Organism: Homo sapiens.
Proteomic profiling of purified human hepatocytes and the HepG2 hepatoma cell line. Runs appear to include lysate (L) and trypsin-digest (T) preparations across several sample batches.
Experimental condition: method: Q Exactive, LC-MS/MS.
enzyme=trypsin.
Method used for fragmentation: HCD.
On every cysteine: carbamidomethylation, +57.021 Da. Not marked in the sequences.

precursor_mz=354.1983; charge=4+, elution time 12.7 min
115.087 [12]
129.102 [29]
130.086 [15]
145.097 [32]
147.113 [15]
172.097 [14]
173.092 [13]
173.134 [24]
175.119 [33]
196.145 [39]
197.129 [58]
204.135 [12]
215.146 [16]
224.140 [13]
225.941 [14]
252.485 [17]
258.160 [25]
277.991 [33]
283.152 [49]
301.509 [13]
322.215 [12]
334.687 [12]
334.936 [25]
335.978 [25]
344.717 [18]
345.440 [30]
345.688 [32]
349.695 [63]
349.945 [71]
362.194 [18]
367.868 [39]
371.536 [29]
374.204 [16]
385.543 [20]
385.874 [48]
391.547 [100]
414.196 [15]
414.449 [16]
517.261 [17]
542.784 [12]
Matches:
  QLAAEEERRRR, good
Formula: C56H100N24O19
Monoisotopic mass: 1412.7597 Da
Mass error: +3.1 ppm
Explained intensity: 35%
Backbone bonds with an ion: 5 of 10
Protein match: Plectin (PLEC, Q15149)
Measured neutral mass: 1412.764 Da
Marked peaks:
* 175.12 = y1
* 215.15 = y4+++
* 224.14 = b2-H2O
* 258.16 = y5+++
* 322.22 = y4++
* 349.70 = prec-H2O++++
* 349.95 = prec-H2O++++ isotope
* 367.87 = y8+++
* 391.55 = y9+++
* 542.78 = y8-NH3++